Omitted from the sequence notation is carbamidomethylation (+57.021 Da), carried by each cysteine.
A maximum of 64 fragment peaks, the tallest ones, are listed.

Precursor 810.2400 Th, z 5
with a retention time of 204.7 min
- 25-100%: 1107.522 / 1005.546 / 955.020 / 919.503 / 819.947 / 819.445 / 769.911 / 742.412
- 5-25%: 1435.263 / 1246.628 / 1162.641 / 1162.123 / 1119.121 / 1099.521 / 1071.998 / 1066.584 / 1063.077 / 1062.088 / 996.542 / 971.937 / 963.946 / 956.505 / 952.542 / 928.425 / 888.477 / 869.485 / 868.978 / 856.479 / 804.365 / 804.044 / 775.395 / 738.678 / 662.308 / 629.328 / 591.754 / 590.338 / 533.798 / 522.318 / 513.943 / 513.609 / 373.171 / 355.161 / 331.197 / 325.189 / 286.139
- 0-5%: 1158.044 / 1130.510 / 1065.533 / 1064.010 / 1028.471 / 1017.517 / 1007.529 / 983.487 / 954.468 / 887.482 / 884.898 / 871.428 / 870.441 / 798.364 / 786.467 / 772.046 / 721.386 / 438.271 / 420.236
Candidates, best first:
1. KVGSAADIPINISETDLSLLTATVVPPSGREEPCLLKR (0.90)
PTMs: only the fixed ones | Elemental formula: C176H300N48O58S | Calculated mass: 4046.1722 Da | Share of listed intensity explained: 57% | Protein match: Filamin-A (FLNA, P21333) | Location: 1964-2001 | Taxon: Homo sapiens | Order not fixed by the main ion series: K1-D7, S13-L19, P27-E32, P33-R38
Peak assignments: 769.911 (y(13)²⁺), 742.412 (b(8)), 819.947 (y(14)²⁺ iso1), 1005.546 (y(18)²⁺), 819.445 (y(14)²⁺), 919.503 (y(16)²⁺), 955.020 (y(17)²⁺), 1062.088 (y(19)²⁺), 325.189 (int. PIN), 869.485 (y(15)²⁺ iso1), 629.328 (b(7)), 1066.584 (b(11)), 952.542 (b(10)), 1162.641 (b(12)-NH3), 868.978 (y(15)²⁺), 590.338 (b(12)²⁺), 996.542 (y(18)-H2O²⁺), 513.609 (y(13)³⁺), 533.798 (b(11)²⁺), 786.467 (y(6)), 721.386 (y(12)²⁺), 420.236 (b(9)²⁺), 438.271 (int. IPIN)

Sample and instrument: The sample is from Homo sapiens. The sample: material: saphenous vein tissue; clinical group: varicose vein; extract: 4 M guanidine hydrochloride extract. Frag. method: HCD.